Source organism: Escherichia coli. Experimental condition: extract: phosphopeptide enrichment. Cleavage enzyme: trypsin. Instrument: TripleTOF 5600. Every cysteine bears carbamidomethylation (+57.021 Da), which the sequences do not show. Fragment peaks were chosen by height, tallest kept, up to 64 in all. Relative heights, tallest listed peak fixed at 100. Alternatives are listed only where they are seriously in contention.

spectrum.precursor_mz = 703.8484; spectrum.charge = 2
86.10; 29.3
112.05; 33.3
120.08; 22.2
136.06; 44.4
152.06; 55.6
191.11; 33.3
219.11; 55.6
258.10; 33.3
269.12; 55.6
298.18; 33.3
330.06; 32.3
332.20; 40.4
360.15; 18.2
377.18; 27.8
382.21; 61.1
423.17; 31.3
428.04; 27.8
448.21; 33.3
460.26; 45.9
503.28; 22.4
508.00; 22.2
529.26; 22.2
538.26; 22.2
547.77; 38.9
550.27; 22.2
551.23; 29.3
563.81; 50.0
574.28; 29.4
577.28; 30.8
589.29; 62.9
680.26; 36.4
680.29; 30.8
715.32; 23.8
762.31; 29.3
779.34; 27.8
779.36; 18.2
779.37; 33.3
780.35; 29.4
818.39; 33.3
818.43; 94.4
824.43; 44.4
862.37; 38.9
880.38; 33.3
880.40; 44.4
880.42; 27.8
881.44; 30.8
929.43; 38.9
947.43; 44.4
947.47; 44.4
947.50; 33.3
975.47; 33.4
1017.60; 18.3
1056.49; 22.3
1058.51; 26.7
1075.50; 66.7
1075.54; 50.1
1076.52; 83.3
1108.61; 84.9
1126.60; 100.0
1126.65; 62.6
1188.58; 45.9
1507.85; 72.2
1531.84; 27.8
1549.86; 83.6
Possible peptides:
1) AFLQELQEASDR: firm, 99%
Mods: none | Elemental formula: C60H95N17O22 | Share of listed intensity explained: 22% | Cleavages seen: 6 of 11 | Source protein: L-asparaginase 1 (ansA, P0A963) | Species: Escherichia coli | Measured neutral mass: 1405.682 Da
Explained peaks:
m/z 377.18: y3
m/z 448.21: y4
m/z 818.39: y7
m/z 947.43: y8
m/z 1075.50: y9
m/z 538.26: y9(2+)
m/z 1188.58: y10
m/z 219.11: b2
m/z 332.20: b3
m/z 460.26: b4
m/z 589.29: b5
m/z 360.15: y3-NH3
m/z 929.43: y8-H2O
m/z 86.10: immonium L/I